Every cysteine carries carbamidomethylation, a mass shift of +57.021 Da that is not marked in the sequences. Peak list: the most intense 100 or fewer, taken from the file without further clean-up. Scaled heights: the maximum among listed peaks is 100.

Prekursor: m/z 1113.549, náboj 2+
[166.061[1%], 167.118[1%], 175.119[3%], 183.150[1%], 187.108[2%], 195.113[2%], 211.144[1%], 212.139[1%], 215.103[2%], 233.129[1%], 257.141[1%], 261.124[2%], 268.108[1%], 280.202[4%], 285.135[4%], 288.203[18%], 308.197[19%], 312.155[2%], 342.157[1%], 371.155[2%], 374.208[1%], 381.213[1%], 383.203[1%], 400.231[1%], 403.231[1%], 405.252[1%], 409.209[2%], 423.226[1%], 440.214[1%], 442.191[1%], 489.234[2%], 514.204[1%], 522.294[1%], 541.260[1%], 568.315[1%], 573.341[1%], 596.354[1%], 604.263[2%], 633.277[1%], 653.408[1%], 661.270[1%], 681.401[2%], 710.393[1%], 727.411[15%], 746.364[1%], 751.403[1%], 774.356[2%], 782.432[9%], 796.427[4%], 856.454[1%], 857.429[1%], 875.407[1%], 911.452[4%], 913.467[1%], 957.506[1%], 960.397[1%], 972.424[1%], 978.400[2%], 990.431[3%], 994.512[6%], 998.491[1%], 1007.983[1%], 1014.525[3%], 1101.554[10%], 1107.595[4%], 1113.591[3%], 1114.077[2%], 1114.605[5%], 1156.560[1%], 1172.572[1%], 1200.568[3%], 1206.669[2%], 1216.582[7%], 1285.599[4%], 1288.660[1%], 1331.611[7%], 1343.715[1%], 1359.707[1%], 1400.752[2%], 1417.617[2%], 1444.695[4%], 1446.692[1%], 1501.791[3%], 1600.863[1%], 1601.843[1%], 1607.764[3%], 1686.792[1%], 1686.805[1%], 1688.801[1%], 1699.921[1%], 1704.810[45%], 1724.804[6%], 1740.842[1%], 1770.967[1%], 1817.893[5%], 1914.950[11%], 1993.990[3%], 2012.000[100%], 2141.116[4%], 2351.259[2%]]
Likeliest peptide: DVPPLPYLDDSGTEPGGIDLR, probability 99%
Mods: none
Molecular formula: C98H152N24O35
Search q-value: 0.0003
Measured neutral mass: 2225.083 Da
Marked peaks:
y(1) +R 175.119
y(2) +L 288.203
y(3) +D 403.231
y(5) +GI 573.341
y(7) +PG 727.411
y(8) +E 856.454
y(9) +T 957.506
y(10) +G 1014.525
y(11) +S 1101.554
y(12) +D 1216.582
y(13) +D 1331.611
y(14) +L 1444.695
y(15) +Y 1607.764
y(16) +P 1704.810
y(17) +L 1817.893
y(18) +P 1914.950
y(19) +P 2012.000
b(2) +DV 215.103
b(3) +P 312.155
b(4) +P 409.209
b(5) +L 522.294
y(16)-18 1686.792
y(19)-18 1993.990
a(2) 187.108
a(4) 381.213
int. PP-28 167.118
int. PL-28 183.150
int. PP 195.113
int. PL 211.144
int. PY-28 233.129
int. PY 261.124
int. PPL 308.197
int. LPY 374.208
int. PPLP 405.252
int. PGGID 440.214
int. PYLD 489.234
int. PPLPY 568.315
int. PYLDD 604.263
int. PPLPYL 681.401

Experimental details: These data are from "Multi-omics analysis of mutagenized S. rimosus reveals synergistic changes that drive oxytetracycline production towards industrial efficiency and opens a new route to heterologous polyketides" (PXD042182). Taxonomy: Streptomyces rimosus subsp. rimosus. Experimental condition: material: cells. Cleavage enzyme: trypsin. The data come from Q Exactive HF. The software merged each recognised isotope cluster into one peak at charge 1.